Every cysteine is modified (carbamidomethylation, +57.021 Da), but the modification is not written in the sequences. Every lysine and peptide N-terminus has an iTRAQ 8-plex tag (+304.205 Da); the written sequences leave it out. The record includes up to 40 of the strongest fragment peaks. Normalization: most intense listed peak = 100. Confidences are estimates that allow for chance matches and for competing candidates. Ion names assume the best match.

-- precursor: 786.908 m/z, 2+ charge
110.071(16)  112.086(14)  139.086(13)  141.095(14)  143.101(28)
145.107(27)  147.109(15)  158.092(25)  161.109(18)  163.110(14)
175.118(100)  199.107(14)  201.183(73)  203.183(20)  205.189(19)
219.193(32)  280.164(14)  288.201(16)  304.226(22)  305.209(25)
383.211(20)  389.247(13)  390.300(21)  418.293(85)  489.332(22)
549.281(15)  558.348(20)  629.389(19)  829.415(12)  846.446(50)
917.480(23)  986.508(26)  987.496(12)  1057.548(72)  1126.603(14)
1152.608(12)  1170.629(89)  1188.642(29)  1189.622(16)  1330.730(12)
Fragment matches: 175.12 y1; 288.20 y2; 389.25 y3; 549.28 y4; 846.45 y7; 917.48 y8; 418.29 b1; 489.33 b2; 158.09 y1-NH3; 829.42 y7-NH3; 986.51 y9-H3PO4; 1057.55 y10-H3PO4; 558.35 b3-H3PO4; 629.39 b4-H3PO4; 390.30 a1; 199.11 int. PT; 112.09 immonium R-NH3; 305.21 tag ion
Putative peptide: LAS[+79.9663]APTVCTLR, 99%
Mods: phosphorylation on S3
Calculated mass: 1571.8049 Da
Share of listed intensity explained: 52%
Bonds covered: 8 of 10
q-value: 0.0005
Taxon: Phaeodactylum tricornutum
Stretches of unproven order: P5-V7

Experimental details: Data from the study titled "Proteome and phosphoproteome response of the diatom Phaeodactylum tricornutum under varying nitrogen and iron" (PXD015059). The sample analysed here came from Phaeodactylum tricornutum. Experimental condition: material: cells. For digestion, trypsin was used. Source instrument: LTQ Orbitrap Velos.